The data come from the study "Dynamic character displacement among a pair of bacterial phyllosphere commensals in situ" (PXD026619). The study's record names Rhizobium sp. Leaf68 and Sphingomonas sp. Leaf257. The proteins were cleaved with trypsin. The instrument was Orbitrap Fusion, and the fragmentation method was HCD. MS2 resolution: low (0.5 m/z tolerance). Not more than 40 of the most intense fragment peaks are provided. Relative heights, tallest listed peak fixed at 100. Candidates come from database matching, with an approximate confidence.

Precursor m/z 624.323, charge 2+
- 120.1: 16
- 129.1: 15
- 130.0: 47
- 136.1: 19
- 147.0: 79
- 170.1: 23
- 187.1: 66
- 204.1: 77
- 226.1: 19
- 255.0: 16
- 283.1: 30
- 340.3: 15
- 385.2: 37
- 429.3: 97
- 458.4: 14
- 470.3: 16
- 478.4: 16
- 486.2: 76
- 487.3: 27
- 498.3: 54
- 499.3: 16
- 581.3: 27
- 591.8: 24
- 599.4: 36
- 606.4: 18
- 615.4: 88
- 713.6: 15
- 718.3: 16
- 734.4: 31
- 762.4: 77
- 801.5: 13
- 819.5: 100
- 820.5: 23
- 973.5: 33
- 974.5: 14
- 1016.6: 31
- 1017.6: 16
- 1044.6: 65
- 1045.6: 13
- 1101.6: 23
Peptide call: RVEITYGPGAGQ
Est. probability: 0.99
PTMs: none | Molecular formula: C54H86N16O18 | Bonds covered: 8 of 11 | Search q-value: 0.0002
Assigned peaks: 129.1 y1-H2O or a1 | 136.1 Imm-Y | 147.0 y1 | 187.1 y2-NH3 | 204.1 y2 | 385.2 b3 | 429.3 y5 | 470.3 a4 | 486.2 y6 | 487.3 y6 isotope | 498.3 b4 | 499.3 b4 isotope | 581.3 b5-H2O | 599.4 b5 | 615.4 precursor-H2O++ | 762.4 b6 | 801.5 b7-H2O | 819.5 b7 | 820.5 b7 isotope | 973.5 b9 | 1044.6 b10 | 1045.6 b10 isotope | 1101.6 b11